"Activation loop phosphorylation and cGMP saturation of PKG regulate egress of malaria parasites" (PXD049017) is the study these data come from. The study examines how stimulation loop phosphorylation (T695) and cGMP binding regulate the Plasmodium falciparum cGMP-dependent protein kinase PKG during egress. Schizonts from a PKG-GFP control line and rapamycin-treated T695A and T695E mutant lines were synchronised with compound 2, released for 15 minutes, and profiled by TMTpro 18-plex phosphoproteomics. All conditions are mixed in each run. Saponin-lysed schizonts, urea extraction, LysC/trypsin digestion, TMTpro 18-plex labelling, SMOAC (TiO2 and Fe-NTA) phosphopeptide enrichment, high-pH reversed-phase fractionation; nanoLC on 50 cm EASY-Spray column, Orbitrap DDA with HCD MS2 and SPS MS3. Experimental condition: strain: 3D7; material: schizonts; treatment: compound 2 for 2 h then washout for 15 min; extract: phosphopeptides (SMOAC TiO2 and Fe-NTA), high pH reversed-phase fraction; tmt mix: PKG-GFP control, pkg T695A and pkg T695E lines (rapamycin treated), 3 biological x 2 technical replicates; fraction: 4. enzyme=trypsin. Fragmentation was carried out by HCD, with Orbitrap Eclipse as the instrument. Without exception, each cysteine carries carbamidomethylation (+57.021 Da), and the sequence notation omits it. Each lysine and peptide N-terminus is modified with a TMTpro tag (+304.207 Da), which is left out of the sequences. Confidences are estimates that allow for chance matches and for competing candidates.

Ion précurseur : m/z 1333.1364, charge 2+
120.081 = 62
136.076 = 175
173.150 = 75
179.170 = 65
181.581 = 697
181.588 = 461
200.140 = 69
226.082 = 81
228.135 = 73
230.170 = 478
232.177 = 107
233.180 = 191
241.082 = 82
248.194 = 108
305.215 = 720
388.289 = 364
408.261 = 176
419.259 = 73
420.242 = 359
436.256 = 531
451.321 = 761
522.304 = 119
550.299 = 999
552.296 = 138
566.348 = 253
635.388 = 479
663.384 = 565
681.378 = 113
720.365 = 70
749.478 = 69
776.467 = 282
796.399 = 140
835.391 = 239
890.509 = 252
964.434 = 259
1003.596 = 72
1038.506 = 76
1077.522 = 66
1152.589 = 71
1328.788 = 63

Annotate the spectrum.
451.321 [y1+], 566.348 [y2+], 681.378 [y3+], 796.399 [y4+], 1038.506 [y6+], 436.256 [b1+], 550.299 [b2+], 663.384 [b3+], 776.467 [b4+], 890.509 [b5+], 1003.596 [b6+], 1152.589 [b7-H2O+], 408.261 [a1+], 522.304 [a2+], 635.388 [a3+], 200.140 [int(NI-CO)], 228.135 [int(NI)], 305.215 [whole tag]

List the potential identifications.
MNIINLS(ph)DNDINQDDDK (0.99)